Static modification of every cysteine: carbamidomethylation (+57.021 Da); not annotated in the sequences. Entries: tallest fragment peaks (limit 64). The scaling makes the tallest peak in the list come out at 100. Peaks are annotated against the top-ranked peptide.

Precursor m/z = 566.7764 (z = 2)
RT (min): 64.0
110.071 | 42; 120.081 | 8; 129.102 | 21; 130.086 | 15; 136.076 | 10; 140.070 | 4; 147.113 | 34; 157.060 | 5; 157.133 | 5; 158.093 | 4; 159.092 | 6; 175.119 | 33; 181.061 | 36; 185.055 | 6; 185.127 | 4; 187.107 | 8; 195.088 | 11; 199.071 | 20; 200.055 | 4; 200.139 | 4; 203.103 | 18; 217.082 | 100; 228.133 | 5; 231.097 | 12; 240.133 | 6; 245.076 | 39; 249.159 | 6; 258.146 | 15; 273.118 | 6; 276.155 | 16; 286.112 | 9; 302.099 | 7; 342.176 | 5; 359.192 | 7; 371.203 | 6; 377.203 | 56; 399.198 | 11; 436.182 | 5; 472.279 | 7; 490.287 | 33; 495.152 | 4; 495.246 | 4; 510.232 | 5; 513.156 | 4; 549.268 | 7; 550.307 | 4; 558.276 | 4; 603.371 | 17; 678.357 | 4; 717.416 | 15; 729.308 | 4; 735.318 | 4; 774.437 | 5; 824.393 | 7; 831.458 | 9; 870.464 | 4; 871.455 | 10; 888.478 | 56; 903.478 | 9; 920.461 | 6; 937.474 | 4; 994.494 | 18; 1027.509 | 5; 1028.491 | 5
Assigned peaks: y1 +K (147.113), y2 +E (276.155), y3 +T (377.203), y4 +L (490.287), y5 +L (603.371), y6 +N (717.416), y7 +N (831.458), y8 +G (888.478), b2 +DE (245.076), b3 +G (302.099), y1-18 (129.102), y1-17 (130.086), y2-18 (258.146), y3-18 (359.192), y4-18 (472.279), y8-18 (870.464), y8-17 (871.455), b5-17 (513.156), a2 (217.082), internal NL-28 (200.139), internal TE-28 (203.103), internal NL (228.133), internal TE (231.097), internal GNN (286.112), internal NNL (342.176), internal GNNL (399.198)
Candidates, best first:
1. DEGNNLLTEK (confidence 0.99)
Elemental formula: C46H77N13O20
Theoretical neutral mass: 1131.5408 Da
Precursor error: -2.2 ppm
Matched intensity: 61%
Bond coverage: 8 of 9
Protein match: SPARC (Sparc, P07214)
Position in protein: 181-190
Species: Mus musculus
Observed mass: 1131.538 Da

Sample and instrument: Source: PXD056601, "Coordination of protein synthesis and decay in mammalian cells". Taxon: Mus musculus. The study asks how changes in global protein synthesis rates alter protein degradation and dilution rates in mammalian cells. It combines live-cell imaging and modelling with label-free proteomics of mouse fibroblasts (NIH/3T3) and mouse embryonic stem cells (CGR8) treated with cycloheximide or DMSO vehicle. Peptides were produced with trypsin as the protease. Fragmentation was carried out by HCD, with Orbitrap Exploris 480 as the instrument.